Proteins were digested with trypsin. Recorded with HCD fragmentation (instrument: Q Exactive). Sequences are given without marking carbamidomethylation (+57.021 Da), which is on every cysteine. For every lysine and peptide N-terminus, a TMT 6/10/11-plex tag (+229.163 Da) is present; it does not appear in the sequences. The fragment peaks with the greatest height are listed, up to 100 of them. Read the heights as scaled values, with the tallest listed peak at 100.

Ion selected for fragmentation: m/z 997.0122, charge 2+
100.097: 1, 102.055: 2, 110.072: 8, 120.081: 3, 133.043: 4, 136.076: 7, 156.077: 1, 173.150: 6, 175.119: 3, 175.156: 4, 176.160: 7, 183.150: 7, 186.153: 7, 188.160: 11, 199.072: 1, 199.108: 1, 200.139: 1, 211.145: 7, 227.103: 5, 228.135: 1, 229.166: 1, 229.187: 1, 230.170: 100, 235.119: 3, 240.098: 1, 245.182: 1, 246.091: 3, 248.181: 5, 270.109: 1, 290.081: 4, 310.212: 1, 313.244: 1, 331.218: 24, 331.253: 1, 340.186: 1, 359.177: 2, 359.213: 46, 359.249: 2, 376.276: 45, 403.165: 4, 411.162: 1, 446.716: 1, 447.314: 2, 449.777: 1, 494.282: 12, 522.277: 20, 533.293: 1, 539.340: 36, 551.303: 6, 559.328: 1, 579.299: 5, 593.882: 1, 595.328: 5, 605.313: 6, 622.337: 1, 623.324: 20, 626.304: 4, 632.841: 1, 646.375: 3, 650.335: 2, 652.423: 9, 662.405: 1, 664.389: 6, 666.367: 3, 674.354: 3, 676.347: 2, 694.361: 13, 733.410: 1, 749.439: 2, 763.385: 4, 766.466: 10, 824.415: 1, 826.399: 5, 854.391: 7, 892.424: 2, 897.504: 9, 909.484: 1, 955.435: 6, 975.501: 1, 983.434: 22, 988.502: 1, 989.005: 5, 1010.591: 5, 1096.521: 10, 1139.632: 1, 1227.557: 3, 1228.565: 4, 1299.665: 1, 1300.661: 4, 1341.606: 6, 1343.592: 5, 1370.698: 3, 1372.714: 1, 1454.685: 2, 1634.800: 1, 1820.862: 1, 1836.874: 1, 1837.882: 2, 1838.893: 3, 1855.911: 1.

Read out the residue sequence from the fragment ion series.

The precursor at m/z 997.0122 with charge 2+ has a neutral mass of 1992.010 Da.

y series (read from the C-terminus; start 19.018, water plus a proton):
y1 376.276: +357.258 = K(+229.16)
y2 539.340: +163.064 = Y
y3 652.423: +113.083 = L/I
y4 766.466: +114.043 = N
y5 897.504: +131.038 = M
y6 1010.591: +113.087 = L/I
y7 1139.632: +129.041 = E
y8 1299.665: +160.033 = C(+57.02)
y9 1370.698: +71.033 = A
y11 1634.800: +264.102 = a gap consistent with T + Y
Gap between the last y ion and the whole peptide (MH+): 358.22 = E with the terminal +229.16

b series, reading in from the N-terminus, initial value a proton (1.007):
b1 359.213: +358.206 = E with the terminal +229.16
b2 522.277: +163.064 = Y
b3 623.324: +101.047 = T
b4 694.361: +71.037 = A
b5 854.391: +160.030 = C(+57.02)
b6 983.434: +129.043 = E
b7 1096.521: +113.087 = L/I
b8 1227.557: +131.036 = M
b9 1341.606: +114.049 = N
b10 1454.685: +113.079 = L/I
The whole peptide (MH+ - H2O) lies 520.32 above the last b ion, matching a gap consistent with K(+229.16) + Y

It matches EYTACELMNIYK, which is 1992.010 Da by calculation. The masses do not tell L from I, so that choice is not read from the ladders.

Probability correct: 99%
Assignments:
- tag ion, 230.170
- b1+, 359.213
- y1+, 376.276
- y2+, 539.340
- a1+, 331.218
- b6+, 983.434
- b2+, 522.277
- b3+, 623.324
- b4+, 694.361
- a2+, 494.282
- y4+, 766.466
- b7+, 1096.521
- y3+, 652.423
- y5+, 897.504
- imm Y, 136.076
- b5+, 854.391
- b9+, 1341.606
- b3-H2O+, 605.313
- a6+, 955.435
- a5+, 826.399
- a3+, 595.328
- y6+, 1010.591
- internal-CEL, 403.165
- imm C(cam), 133.043
- internal-CE, 290.081
- b8+ isotope, 1228.565
- a4+, 666.367
- b8+, 1227.557
- y9+, 1370.698
- internal-MN, 246.091
- y1-NH3+, 359.249
- imm E, 102.055
- y4-NH3+, 749.439
- b4-H2O+, 676.347
- internal-LMN, 359.177
- y8++, 650.335
- b10+, 1454.685
- parent-NH3++, 988.502
- internal-NI-CO, 200.139
- y7+, 1139.632
- y11+, 1634.800
- internal-NI, 228.135
- y8+, 1299.665